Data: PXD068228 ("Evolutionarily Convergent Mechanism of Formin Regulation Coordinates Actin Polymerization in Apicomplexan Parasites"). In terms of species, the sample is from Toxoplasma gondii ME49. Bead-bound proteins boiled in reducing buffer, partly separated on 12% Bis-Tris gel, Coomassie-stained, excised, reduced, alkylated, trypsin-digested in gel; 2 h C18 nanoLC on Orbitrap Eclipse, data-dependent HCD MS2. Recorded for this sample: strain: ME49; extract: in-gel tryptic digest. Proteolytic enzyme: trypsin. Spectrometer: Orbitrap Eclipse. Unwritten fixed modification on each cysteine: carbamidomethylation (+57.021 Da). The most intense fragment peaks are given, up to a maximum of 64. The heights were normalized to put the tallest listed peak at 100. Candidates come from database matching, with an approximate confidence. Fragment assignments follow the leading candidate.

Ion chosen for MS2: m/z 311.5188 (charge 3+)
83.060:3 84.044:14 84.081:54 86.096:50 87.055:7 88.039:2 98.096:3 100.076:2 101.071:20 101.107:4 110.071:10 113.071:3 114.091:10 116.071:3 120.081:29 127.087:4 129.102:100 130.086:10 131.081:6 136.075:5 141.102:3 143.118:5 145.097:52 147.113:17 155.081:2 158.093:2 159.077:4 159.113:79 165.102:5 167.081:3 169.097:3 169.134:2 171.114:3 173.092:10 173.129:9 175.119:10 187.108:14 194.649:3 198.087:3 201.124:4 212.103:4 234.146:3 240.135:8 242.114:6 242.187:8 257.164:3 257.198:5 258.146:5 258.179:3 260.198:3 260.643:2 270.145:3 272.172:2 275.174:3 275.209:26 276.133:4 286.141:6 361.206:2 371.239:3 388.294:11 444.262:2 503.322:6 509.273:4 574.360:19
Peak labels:
mz,ion
147.11,y1
275.21,y2
388.29,y3
194.65,y3²⁺
503.32,y4
574.36,y5
173.09,b2
129.10,y1-H2O
130.09,y1-NH3
257.20,y2-H2O
258.18,y2-NH3
155.08,b2-H2O
242.11,b3-H2O
145.10,a2
240.14,int. ASV-H2O
258.15,int. ASV
286.14,int. VAD
84.08,imm. K-NH3
86.10,imm. L/I
88.04,imm. D
101.11,imm. K
Plausible peptides:
  TASVADIKK [99%]
Mods: none; Chemical formula: C40H73N11O14; Calculated monoisotopic mass: 931.5338 Da; Share of listed intensity explained: 56%; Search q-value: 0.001; Source protein: DnaJ family chaperone, putative (TGME49_311240, A0A125YKU4); Order not fixed by the main ion series: T1-A2, S3-V4